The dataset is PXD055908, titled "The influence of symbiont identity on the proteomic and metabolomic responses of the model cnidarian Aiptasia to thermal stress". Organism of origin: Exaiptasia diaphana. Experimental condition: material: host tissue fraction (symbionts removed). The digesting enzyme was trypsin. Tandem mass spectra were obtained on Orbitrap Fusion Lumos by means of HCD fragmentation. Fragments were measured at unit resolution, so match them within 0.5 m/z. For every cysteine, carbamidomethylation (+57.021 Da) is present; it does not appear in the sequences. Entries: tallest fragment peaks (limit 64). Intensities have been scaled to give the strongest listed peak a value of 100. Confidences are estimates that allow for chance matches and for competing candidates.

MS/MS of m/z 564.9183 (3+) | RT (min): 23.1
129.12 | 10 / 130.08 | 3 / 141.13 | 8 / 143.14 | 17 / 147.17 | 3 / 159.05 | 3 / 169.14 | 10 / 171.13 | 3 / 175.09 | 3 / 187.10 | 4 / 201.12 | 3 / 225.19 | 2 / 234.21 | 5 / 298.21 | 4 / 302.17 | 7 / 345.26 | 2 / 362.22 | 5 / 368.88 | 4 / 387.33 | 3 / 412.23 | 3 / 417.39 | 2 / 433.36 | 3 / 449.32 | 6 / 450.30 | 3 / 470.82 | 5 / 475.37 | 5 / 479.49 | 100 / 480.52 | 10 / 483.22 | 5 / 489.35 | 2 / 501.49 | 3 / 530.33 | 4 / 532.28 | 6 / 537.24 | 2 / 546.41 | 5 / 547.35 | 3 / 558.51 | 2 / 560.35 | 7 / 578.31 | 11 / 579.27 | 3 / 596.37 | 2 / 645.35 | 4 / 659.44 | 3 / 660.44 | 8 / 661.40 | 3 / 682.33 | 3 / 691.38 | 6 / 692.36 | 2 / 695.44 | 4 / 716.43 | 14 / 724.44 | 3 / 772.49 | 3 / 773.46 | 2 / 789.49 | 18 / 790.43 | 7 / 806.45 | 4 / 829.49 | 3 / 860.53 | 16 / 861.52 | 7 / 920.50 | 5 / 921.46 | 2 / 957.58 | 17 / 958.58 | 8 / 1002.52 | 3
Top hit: KCQDLQNDLENCR 0.99
Molecular formula: C65H109N23O26S2 | Explained intensity: 21% | Bond coverage: 9 of 12 | Protein: Uncharacterized protein (A0A913WWE5) | Location: 2485-2497 | Order taken from the database: K1-Q3, N11-C12
Matched peaks: 789.49 -> y6-17; 578.31 -> y4; 790.43 -> y6-17 isotope; 532.28 -> b4; 449.32 -> y3; 691.38 -> y5; 920.50 -> y7; 645.35 -> b5; 806.45 -> y6; 579.27 -> y4 isotope; 175.09 -> y1; 1002.52 -> b8; 387.33 -> b6(2+); 450.30 -> y3 isotope; 921.46 -> y7 isotope; 692.36 -> y5 isotope; 558.51 -> b9(2+); 417.39 -> b3